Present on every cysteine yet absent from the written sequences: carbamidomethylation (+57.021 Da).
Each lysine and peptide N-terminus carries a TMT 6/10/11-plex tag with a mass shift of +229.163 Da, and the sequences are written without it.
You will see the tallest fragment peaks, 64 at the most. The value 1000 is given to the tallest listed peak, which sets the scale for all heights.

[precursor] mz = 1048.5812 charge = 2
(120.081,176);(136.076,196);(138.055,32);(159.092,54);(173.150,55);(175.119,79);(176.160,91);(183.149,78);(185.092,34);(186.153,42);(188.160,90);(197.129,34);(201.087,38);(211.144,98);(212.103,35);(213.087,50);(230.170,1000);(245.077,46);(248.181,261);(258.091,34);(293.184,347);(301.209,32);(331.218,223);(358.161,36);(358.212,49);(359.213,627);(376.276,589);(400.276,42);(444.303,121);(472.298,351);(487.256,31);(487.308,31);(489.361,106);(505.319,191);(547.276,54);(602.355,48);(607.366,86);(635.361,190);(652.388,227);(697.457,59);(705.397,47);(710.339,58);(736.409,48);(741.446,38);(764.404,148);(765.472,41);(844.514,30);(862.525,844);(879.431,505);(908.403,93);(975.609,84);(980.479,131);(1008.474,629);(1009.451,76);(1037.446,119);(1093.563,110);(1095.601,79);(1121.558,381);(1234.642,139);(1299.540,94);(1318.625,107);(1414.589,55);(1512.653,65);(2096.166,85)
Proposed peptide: ELYEDELIPLFEK, probability 99%
Molecular formula: C93[13C]8H156N16[15N]2O29
Calculated monoisotopic mass: 2095.1495 Da
Precursor mass error: -0.8 ppm
Precursor neutral mass: 2095.148 Da
Interpreted peaks: intact tag = 230.170, y5 = 862.525, b6 = 1008.474, b1 = 359.213, y1 = 376.276, b5 = 879.431, b7 = 1121.558, b2 = 472.298, y3 = 652.388, a1 = 331.218, immonium Y = 136.076, y2 = 505.319, b3 = 635.361, immonium F = 120.081, b4 = 764.404, b8 = 1234.642, a6 = 980.479, a2 = 444.303, a7 = 1093.563, internal-IP = 211.144, a3 = 607.366, precursor = 2096.166, y6 = 975.609, internal-IP-CO = 183.149, internal-PLF = 358.212, a4 = 736.409, internal-ED = 245.077, y4 = 765.472, internal-DEL = 358.161, internal-PLFE = 487.256, y2-H2O = 487.308, y5-H2O = 844.514

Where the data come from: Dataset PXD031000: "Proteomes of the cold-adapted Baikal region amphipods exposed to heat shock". Experimental condition: organism: Eulimnogammarus cyaneus; material: whole body; mixed conditions: heat shock (24.6 °C, 24 h), control 6 °C before and after exposition, pooled reference. Proteolytic enzyme: trypsin. Tandem mass spectra were obtained on Q Exactive. Fragments with a clear isotope pattern were recalculated as singly charged ions.